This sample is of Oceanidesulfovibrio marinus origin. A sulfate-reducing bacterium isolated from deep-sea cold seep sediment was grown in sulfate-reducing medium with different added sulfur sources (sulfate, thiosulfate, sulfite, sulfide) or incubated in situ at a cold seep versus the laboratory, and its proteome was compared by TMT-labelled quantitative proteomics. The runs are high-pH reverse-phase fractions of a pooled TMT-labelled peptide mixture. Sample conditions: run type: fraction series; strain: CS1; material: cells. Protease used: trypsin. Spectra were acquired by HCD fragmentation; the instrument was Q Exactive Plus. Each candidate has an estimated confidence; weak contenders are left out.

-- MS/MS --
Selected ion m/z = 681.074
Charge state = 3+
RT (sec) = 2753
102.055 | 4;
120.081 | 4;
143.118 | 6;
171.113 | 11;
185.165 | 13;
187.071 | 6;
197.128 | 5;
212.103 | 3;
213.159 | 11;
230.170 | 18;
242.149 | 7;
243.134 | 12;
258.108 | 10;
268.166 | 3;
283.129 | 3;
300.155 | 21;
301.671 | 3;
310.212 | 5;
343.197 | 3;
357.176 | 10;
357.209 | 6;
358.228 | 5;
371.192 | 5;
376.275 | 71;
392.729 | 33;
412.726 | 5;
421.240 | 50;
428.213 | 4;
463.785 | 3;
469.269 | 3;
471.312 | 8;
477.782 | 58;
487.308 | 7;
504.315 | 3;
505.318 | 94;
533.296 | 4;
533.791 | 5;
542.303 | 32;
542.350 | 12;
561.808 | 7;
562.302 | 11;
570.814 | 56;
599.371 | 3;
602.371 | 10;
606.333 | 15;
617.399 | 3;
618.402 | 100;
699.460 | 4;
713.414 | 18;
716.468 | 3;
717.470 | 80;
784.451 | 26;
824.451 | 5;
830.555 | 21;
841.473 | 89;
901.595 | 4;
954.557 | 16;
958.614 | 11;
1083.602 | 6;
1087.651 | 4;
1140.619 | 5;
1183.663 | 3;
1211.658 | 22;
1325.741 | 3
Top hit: [+229.1629]-QIAGNAGLEGAIVLEK[+229.1629]
P(correct): 0.99
Alternative assignments: none close
Explained intensity: 69%
Cleavages seen: 15 of 15
Source protein: Chaperonin GroEL (groL, A0A6P1ZMB9)
Protein positions: 452-467
Protein's organism: Oceanidesulfovibrio marinus
Measured neutral mass: 2040.200 Da
Residues the ladder does not order: none
Fragment ions: 376.28 (y(1)), 505.32 (y(2)), 618.40 (y(3)), 717.47 (y(4)), 830.56 (y(5)), 901.60 (y(6)), 958.61 (y(7)), 1087.65 (y(8)), 358.23 (b(1)), 471.31 (b(2)), 542.35 (b(3)), 599.37 (b(4)), 713.41 (b(5)), 784.45 (b(6)), 841.47 (b(7)), 954.56 (b(8)), 1083.60 (b(9)), 1140.62 (b(10)), 1211.66 (b(11)), 487.31 (y(2)-H2O), 699.46 (y(4)-H2O), 824.45 (b(7)-NH3), 1183.66 (a(11)), 143.12 (int(GL-CO)), 171.11 (int(GL)), 185.17 (int(IV-CO)), 187.07 (int(EG)), 213.16 (int(IV)), 242.15 (int(IAG)), 243.13 (int(LE)), 258.11 (int(EGA)), 300.16 (int(GLE)), 357.18 (int(GLEG)), 371.19 (int(AGLE)), 102.06 (E immonium), 230.17 (tag ion)